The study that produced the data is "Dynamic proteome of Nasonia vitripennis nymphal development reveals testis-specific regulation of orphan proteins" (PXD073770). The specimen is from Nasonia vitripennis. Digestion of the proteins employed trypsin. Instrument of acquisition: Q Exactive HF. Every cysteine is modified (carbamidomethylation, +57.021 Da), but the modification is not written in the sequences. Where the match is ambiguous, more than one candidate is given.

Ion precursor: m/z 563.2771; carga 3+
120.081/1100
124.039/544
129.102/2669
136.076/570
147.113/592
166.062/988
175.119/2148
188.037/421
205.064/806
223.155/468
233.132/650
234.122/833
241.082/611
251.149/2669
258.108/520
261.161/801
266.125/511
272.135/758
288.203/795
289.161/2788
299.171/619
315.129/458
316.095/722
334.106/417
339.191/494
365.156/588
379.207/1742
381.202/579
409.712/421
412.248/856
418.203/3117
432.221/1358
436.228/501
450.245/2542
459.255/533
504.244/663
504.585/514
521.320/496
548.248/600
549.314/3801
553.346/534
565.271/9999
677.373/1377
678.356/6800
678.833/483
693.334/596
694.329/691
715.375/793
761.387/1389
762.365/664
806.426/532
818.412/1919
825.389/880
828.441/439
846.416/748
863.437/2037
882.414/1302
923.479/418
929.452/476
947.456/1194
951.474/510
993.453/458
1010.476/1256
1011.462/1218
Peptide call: IHQAVQEGM[Oxidation]IFENR, probability 0.99
Monoisotopic mass: 1686.8148 Da; Intensity explained: 75%; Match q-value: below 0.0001; Residues the ladder does not order: I1-H2
Ion assignments: 565.271 is y(4) | 678.356 is y(5) | 549.314 is b(5) | 418.203 is y(3) | 289.161 is y(2) | 251.149 is b(2) | 450.245 is b(4) | 175.119 is y(1) | 863.437 is b(8) | 818.412 is y(7)-CH4SO | 379.207 is b(3) | 677.373 is b(6) | 432.221 is b(8)++ | 882.414 is y(7) | 1010.476 is b(9) | 1011.462 is y(8) | 947.456 is y(8)-CH4SO | 120.081 is F immonium | 825.389 is y(6) | 205.064 is int(GM[Oxidation]) | 261.161 is int(IF) | 272.135 is y(2)-NH3 | 846.416 is b(8)-NH3 | 316.095 is int(EGM[Oxidation]-H2O) | 504.244 is int(IFEN) | 299.171 is int(QAV) | 548.248 is y(4)-NH3 | 258.108 is int(QE) | 266.125 is int(HQ) | 436.228 is int(HQAV) | 521.320 is a(5) | 339.191 is b(6)++ | 223.155 is a(2) | 315.129 is int(QEG) | 993.453 is b(9)-NH3 | 334.106 is int(EGM[Oxidation])